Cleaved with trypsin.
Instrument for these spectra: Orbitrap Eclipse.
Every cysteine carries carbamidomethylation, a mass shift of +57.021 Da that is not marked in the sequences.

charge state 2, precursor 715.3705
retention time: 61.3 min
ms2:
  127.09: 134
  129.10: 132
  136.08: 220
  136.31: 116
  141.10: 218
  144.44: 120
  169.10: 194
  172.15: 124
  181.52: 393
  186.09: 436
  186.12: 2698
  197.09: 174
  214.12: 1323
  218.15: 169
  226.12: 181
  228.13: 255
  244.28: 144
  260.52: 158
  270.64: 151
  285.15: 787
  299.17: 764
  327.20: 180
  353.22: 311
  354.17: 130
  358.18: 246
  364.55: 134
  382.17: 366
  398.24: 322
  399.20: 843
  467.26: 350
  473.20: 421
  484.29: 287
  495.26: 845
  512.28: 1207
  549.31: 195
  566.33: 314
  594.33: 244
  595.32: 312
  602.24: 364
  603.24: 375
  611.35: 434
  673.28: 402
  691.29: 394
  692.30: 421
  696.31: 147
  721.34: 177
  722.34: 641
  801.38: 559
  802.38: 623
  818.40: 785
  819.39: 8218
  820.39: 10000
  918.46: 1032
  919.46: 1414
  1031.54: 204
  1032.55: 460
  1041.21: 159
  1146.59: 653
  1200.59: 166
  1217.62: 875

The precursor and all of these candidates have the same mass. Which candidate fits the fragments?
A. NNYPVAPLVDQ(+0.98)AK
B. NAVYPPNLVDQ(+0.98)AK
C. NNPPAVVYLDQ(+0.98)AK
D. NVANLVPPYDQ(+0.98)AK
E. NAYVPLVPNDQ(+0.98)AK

D = NVANLVPPYDQ(+0.98)AK. Matched b and y fragment ions: 1 for A, 3 for B, 1 for C, 10 for D and 2 for E.

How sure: probable, 90%
Marked peaks: 129.10 (y1-H2O); 136.08 (Y immonium); 186.09 (internal AN); 186.12 (a2); 197.09 (b2-NH3); 214.12 (b2); 218.15 (y2); 228.13 (internal NL); 285.15 (b3); 299.17 (internal ANL); 327.20 (internal NLV); 358.18 (internal PPY); 382.17 (b4-NH3); 398.24 (internal VANL); 399.20 (b4); 473.20 (internal PPYD); 484.29 (a5); 495.26 (b5-NH3); 512.28 (b5); 594.33 (b6-NH3); 602.24 (internal PPYDQ(+0.98)); 611.35 (b6); 673.28 (internal PPYDQ(+0.98)A); 722.34 (y6); 801.38 (y7-H2O); 819.39 (y7); 918.46 (y8); 1031.54 (y9)